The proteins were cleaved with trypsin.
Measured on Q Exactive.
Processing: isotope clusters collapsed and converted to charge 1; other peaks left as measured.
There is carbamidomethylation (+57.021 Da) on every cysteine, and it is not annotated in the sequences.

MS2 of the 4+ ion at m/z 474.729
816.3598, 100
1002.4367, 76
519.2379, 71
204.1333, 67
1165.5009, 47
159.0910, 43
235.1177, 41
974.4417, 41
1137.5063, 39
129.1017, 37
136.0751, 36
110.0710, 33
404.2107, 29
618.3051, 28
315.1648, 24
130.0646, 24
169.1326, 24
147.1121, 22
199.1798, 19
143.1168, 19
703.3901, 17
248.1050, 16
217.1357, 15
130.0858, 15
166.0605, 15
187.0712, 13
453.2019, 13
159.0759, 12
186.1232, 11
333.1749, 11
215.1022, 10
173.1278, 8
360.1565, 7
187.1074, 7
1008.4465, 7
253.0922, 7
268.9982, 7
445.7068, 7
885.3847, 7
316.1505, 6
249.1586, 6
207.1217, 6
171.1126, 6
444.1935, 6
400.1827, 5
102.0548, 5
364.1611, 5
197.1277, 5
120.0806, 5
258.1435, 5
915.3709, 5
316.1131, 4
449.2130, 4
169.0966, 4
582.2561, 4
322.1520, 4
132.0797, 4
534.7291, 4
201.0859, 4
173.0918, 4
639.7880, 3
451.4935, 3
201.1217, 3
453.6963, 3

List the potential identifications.
PHEVTHDWYIVDAEGK (confidence 99%)

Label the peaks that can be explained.
y1 147.1121, y2 204.1333, y3 333.1749, y4 404.2107, y5 519.2379, y6 618.3051, b2 235.1177, b3 364.1611, b7 816.3598, b8 1002.4367, b9 1165.5009, y1-H2O 129.1017, y1-NH3 130.0858, y2-H2O 186.1232, y2-NH3 187.1074, y3-H2O 315.1648, y3-NH3 316.1505, a2 207.1217, a8 974.4417, a9 1137.5063, int. DA-CO 159.0759, int. AE-CO 173.0918, int. VT-CO 173.1278, int. DA 187.0712, int. AE 201.0859, int. VT 201.1217, int. VD 215.1022, int. HD 253.0922, int. DAE 316.1131, imm E 102.0548, imm H 110.0710, imm Y 136.0751, imm W 159.0910

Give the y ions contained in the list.
y1, y2, y3, y4, y5 and y6.

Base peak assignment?
The peak at m/z 816.3598 is assigned to b7, which represents the first 7 residues (PHEVTHD), charge 1+.

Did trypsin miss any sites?
None were missed.